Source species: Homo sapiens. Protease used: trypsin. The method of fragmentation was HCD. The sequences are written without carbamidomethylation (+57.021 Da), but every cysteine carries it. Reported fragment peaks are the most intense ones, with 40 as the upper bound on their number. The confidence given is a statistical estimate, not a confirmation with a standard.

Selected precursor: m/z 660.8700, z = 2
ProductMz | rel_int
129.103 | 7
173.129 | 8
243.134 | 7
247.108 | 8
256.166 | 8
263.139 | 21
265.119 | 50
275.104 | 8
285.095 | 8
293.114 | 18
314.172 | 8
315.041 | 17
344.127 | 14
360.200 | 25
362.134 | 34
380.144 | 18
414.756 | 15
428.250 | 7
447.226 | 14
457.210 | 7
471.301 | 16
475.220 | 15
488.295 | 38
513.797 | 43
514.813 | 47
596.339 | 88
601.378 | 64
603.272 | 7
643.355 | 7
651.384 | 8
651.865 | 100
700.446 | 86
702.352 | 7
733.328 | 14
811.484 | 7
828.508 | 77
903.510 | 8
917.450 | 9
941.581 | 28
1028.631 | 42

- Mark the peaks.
  y3 360.200, y4 488.295, y5 601.378, y6 700.446, y7 828.508, y7^2 414.756, y8 941.581, y8^2 471.301, y9 1028.631, y9^2 514.813, y10^2 596.339, b2 293.114, b3 380.144, y7-17 811.484, b2-18 275.104, b3-18 362.134, b4-18 475.220, b5-18 603.272, b6-18 702.352, a2 265.119, p-18^2 651.865, int(SLQV) 428.250

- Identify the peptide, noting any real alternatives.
  EYSLQVLKNAR
How sure: 0.99

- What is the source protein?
  Serine hydroxymethyltransferase, mitochondrial (SHMT2, P34897), residues 349 to 359.

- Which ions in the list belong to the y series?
  y3, y4, y5, y6, y7, y8, y9 and y10.

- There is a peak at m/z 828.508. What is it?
  m/z 828.508, ion y7, the last 7 residues (QVLKNAR), charge 1+.

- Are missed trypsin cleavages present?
  The chain stayed uncut after K8, which makes 1.